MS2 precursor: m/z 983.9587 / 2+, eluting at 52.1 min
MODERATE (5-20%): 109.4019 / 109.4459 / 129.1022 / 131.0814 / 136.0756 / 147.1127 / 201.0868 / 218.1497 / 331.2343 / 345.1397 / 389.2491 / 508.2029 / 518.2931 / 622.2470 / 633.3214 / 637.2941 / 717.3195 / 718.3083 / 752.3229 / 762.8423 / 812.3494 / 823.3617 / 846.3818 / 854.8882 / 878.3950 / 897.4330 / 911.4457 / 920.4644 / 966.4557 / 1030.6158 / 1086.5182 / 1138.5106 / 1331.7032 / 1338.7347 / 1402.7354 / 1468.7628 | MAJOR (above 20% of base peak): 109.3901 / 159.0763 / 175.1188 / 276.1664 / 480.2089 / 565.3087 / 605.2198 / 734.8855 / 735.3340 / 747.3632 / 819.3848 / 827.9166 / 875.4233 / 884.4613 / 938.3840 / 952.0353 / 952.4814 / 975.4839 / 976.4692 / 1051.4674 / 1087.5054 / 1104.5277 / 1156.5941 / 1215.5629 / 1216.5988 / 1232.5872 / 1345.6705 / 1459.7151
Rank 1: SAEGYNLQQTQNDEITR (confidence 0.99)
Modified residues: none | Molecular formula: C80H127N25O33 | Measured neutral mass: 1965.903 Da
Annotated peaks: {"175.1188": "y1", "276.1664": "y2", "389.2491": "y3", "518.2931": "y4", "633.3214": "y5", "747.3632": "y6", "875.4233": "y7", "976.4692": "y8", "1104.5277": "y9", "1232.5872": "y10", "1345.6705": "y11", "1459.7151": "y12", "159.0763": "b2", "345.1397": "b4", "508.2029": "b5", "622.2470": "b6", "735.3340": "b7", "1086.5182": "y9-H2O", "1087.5054": "y9-NH3", "1215.5629": "y10-NH3", "605.2198": "b6-NH3", "717.3195": "b7-H2O", "718.3083": "b7-NH3", "131.0814": "a2", "480.2089": "a5", "136.0756": "immonium Y"}
Probably co-isolated: AEIGEHDADISKEEILAK, charge 2, m/z 984.50; its peaks: y1 147.1127, b2 201.0868, y2 218.1497, y3 331.2343, b6 637.2941, b7 752.3229, b8 823.3617, b9 938.3840, y9 1030.6158, b10 1051.4674, y12 1331.7032, y13 1468.7628

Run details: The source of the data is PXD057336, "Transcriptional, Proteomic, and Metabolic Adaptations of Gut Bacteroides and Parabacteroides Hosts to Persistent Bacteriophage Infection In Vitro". Digest: trypsin. Mass spectrometer Orbitrap Exploris 480, fragmentation HCD.